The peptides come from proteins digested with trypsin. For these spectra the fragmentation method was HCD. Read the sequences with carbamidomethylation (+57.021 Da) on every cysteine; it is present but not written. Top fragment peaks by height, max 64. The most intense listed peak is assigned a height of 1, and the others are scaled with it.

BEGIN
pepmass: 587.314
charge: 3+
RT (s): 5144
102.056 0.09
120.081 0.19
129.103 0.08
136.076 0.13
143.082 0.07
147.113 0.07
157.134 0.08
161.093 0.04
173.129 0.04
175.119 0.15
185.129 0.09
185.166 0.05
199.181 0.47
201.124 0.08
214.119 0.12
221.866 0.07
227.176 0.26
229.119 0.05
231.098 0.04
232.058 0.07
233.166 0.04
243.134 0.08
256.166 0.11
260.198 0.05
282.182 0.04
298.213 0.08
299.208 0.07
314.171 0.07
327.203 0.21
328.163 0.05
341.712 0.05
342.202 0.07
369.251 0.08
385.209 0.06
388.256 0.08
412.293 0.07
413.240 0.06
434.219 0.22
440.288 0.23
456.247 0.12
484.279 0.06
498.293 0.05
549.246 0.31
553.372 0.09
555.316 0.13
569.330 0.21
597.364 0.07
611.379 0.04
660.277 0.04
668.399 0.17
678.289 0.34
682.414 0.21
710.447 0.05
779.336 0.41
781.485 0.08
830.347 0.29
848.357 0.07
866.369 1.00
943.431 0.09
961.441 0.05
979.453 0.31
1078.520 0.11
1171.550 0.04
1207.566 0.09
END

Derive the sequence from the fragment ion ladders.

At charge 3+, a precursor m/z of 587.314 gives a neutral mass of 1758.920 Da.

y series, C-terminal end first, starting from the mass of water plus a proton (19.018):
y1 175.119: +156.101 = R
y3 434.219: +259.100 = a gap (could be C(+57.02) + V, or M + Q, in either order)
y4 549.246: +115.027 = D
y5 678.289: +129.043 = E
y6 779.336: +101.047 = T
y7 866.369: +87.033 = S
y8 979.453: +113.084 = L/I
y9 1078.520: +99.067 = V
y10 1207.566: +129.046 = E
From the final y ion to the full peptide (MH+): 552.36 = a gap, not read here

b series from the N-terminal end, starting value H+ (1.007):
b2 227.176: +226.169 = a gap consistent with L/I + L/I
b3 298.213: +71.037 = A
b4 369.251: +71.038 = A
b5 440.288: +71.037 = A
b6 553.372: +113.084 = L/I
b7 682.414: +129.042 = E
b8 781.485: +99.071 = V

So far the sequence reads {226.169}AAALEVLSTED{259.100}R, with masses in place of the unread parts. Any L could be I.

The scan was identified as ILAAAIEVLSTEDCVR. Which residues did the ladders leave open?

Gap 226.169 -> IL (226.168)
Gap 259.100 -> C[+57.0215]V (259.099)
Total: 1758.919 Da calculated, 1758.920 Da from the precursor.

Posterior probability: 0.99
Assignments:
y1 175.12
y3 434.22
y4 549.25
y5 678.29
y6 779.34
y7 866.37
y8 979.45
y9 1078.52
y10 1207.57
b2 227.18
b3 298.21
b4 369.25
b5 440.29
b6 553.37
b7 682.41
b8 781.49
y5-H2O 660.28
y7-H2O 848.36
y8-H2O 961.44
a2 199.18
a5 412.29
internal AA 143.08
internal LA-CO 157.13
internal LS-CO 173.13
internal LA 185.13
internal LS 201.12
internal AAA 214.12
internal EV 229.12
internal TE 231.10
internal IE 243.13
internal LAA 256.17
internal AIE 314.17
internal LAAA 327.20
internal IEV 342.20
internal AAIE 385.21
internal AIEV 413.24
immonium E 102.06